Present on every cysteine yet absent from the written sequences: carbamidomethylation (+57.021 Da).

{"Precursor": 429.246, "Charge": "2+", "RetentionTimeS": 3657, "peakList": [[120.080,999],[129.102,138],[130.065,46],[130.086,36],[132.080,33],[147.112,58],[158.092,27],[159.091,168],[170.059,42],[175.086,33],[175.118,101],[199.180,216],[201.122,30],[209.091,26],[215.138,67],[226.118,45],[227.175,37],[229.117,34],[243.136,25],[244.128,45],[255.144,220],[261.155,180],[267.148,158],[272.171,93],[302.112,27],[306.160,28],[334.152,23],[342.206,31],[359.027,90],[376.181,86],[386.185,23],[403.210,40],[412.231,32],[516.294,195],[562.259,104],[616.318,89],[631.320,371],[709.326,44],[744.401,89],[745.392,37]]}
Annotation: y1 (175.118) | y2 (272.171) | y3 (403.210) | y4 (516.294) | y5 (631.320) | y6 (744.401) | b2 (227.175) | y1-NH3 (158.092) | y2-NH3 (255.144) | y3-NH3 (386.185) | a2 (199.180)
Best match: LLDLMPR
Certainty: near certain, 99%
Elemental formula: C38H68N10O10S | Explained intensity: 34% | Bond coverage: 6 of 6 | Source protein: Integrator complex subunit 4 (Ints4, Q8CIM8) | Residues: 781-787 | Neutral mass: 856.477 Da | Residues the ladder does not order: none

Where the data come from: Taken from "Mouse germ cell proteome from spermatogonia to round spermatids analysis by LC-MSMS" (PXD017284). The biological source of the sample is Mus musculus. Peptides were generated by digestion with trypsin. Instrument: Q Exactive HF, HCD.